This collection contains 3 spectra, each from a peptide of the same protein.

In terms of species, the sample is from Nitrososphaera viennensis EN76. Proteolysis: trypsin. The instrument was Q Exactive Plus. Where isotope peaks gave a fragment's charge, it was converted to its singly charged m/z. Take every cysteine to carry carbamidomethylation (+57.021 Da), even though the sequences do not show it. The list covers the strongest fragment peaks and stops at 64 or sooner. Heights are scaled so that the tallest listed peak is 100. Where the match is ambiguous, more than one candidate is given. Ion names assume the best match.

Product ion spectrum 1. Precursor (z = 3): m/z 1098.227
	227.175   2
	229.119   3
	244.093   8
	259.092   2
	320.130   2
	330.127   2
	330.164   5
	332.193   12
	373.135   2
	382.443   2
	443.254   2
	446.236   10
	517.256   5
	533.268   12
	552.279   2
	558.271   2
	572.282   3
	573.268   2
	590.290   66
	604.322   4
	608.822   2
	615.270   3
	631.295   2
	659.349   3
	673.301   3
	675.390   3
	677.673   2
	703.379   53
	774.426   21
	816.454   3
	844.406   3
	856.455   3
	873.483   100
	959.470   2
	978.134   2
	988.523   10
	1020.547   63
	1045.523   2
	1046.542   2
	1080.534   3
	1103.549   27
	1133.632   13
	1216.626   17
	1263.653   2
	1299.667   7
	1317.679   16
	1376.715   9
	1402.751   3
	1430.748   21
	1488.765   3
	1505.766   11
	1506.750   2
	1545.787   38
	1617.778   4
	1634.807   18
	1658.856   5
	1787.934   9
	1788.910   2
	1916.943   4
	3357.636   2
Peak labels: 332.193 is y4+; 446.236 is y5+ +N; 533.268 is y6+ +S; 590.290 is y7+ +G; 816.454 is y9+ +LL; 1020.547 is y11+ +FG; 1133.632 is y12+ +I; 1376.715 is y14+ +NE; 1505.766 is y15+ +E; 1634.807 is y16+ +E; 604.322 is b5+; 703.379 is b6+ +V; 774.426 is b7+ +A; 873.483 is b8+ +V; 988.523 is b9+ +D; 1103.549 is b10+ +D; 552.279 is b10++; 1216.626 is b11+ +L; 608.822 is b11++; 1317.679 is b12+ +T; 659.349 is b12++; 1430.748 is b13+ +L; 1545.787 is b14+ +D; 1658.856 is b15+ +I; 1787.934 is b16+ +E; 1916.943 is b17+ +E; 1080.534 is b19++ +NE; 572.282 is y7-H2O+; 573.268 is y7-NH3+; 1617.778 is y16-NH3+; 856.455 is b8-NH3+; 1299.667 is b12-H2O+; 675.390 is a6+; 227.175 is internal LL; 229.119 is internal DL; 244.093 is internal EN; 259.092 is internal EE; 330.127 is internal VDD; 330.164 is internal DLT; 373.135 is internal EEN
Candidates:
1. RYGNLVAVDDLTLDIEENEIFGLLGSNGAGK - 0.99

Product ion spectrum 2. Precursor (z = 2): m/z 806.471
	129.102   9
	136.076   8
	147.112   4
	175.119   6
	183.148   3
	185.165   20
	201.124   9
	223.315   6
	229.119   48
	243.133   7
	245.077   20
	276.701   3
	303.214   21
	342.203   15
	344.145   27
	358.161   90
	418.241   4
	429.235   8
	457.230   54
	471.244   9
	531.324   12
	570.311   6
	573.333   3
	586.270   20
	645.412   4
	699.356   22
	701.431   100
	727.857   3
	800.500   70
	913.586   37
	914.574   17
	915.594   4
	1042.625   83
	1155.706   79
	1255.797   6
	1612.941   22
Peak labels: 147.112 is y1+ +K; 303.214 is y2+ +R; 418.241 is y3+ +D; 531.324 is y4+ +L; 701.431 is y6+ +GL; 800.500 is y7+ +V; 913.586 is y8+ +L; 1042.625 is y9+ +E; 1155.706 is y10+ +L; 229.119 is b2+ +ID; 358.161 is b3+ +E; 457.230 is b4+ +V; 570.311 is b5+ +L; 699.356 is b6+ +E; 129.102 is y1-H2O+; 201.124 is a2+; 429.235 is a4+; 243.133 is internal LE; 245.077 is internal DE; 342.203 is internal EVL; 344.145 is internal DEV; 471.244 is internal EVLE
Candidates:
1. IDEVLELVGLLDRK - 0.99

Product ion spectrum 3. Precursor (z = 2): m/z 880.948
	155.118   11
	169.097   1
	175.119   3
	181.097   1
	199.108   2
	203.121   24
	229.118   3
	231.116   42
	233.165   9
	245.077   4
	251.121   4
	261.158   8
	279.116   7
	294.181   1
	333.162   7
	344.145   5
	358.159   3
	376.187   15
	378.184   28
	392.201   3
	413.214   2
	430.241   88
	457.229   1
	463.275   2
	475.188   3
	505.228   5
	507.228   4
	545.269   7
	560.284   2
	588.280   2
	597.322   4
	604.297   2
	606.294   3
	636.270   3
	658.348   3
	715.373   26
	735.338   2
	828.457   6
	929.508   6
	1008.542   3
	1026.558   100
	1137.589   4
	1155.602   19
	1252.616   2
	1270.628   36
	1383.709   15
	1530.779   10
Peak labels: 175.119 is y1+ +R; 430.241 is y4+ +PAS; 545.269 is y5+ +D; 658.348 is y6+ +L; 715.373 is y7+ +G; 828.457 is y8+ +L; 929.508 is y9+ +T; 1026.558 is y10+ +P; 1155.602 is y11+ +E; 1270.628 is y12+ +D; 1383.709 is y13+ +L; 1530.779 is y14+ +F; 231.116 is b2+ +VM; 378.184 is b3+ +F; 606.294 is b5+ +LD; 735.338 is b6+ +E; 413.214 is y4-NH3+; 1008.542 is y10-H2O+; 1137.589 is y11-H2O+; 1252.616 is y12-H2O+; 588.280 is b5-H2O+; 203.121 is a2+; 169.097 is internal PA; 181.097 is internal PT-H2O; 199.108 is internal PT; 229.118 is internal LD; 233.165 is internal FL-CO; 245.077 is internal DE; 251.121 is internal MF-CO; 261.158 is internal FL; 279.116 is internal MF; 358.159 is internal LDE; 376.187 is internal FLD; 392.201 is internal MFL; 505.228 is internal FLDE; 507.228 is internal MFLD; 597.322 is internal PTLGLD
Candidates:
1. VMFLDEPTLGLDPASR - 0.99

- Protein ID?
  ABC efflux transporter, ATP-binding protein, Drug Exporter-1 (DrugE1) Family (NVIE_025090, A0A060HMQ6).

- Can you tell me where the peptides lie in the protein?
  RYGNLVAVDDLTLDIEENEIFGLLGSNGAGK (11-41), IDEVLELVGLLDRK (114-127), VMFLDEPTLGLDPASR (154-169).

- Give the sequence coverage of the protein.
  Coverage: 61 of 318 residues, 19%.